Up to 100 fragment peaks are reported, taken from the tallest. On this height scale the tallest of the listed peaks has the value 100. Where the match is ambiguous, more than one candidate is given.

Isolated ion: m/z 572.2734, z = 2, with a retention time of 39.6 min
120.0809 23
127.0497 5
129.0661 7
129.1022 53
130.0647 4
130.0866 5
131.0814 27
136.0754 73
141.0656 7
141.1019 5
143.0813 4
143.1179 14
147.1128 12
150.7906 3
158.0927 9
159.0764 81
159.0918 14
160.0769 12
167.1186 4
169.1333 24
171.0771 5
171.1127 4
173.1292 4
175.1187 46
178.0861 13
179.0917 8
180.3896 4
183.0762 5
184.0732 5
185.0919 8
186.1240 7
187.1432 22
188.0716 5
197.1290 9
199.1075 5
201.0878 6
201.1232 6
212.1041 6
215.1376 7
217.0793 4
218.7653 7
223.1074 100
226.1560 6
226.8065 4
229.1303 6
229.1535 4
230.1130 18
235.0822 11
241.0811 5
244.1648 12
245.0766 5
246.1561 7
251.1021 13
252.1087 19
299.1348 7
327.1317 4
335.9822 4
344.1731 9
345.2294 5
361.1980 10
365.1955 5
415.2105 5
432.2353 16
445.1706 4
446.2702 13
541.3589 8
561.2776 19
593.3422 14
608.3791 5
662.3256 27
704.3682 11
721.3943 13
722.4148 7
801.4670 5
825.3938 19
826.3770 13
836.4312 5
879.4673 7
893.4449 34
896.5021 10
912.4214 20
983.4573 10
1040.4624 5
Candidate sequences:
1. SYGDQFTVAR	high
Modified residues: none
Formula: C50H74N14O17
Precursor error: -3.0 ppm
Matched intensity: 35%
Backbone bonds with an ion: 8 of 9
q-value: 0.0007
Protein: Ubiquitin 3 binding protein But2 C-terminal domain-containing protein (ALT_5687, A0AAN4PLN0)
Position in protein: 41-50
Observed mass: 1142.532 Da
Order not shown by the fragments: S1-Y2
Annotated peaks:
a2 223.1074
Y immonium 136.0754
y1 175.1187
y8 893.4449
F immonium 120.0809
y5 593.3422
b2 251.1021
y6 721.3943
y4 446.2702
y6-NH3 704.3682
y6++ 361.1980
y1-NH3 158.0927
y2 246.1561
y2-NH3 229.1303
y3 345.2294
y7 836.4312

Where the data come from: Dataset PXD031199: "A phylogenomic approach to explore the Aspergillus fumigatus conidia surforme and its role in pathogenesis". The sample: material: conidial surface peptides (trypsin shaving); medium: potato dextrose agar. Protease used: trypsin. The instrument was Q Exactive HF.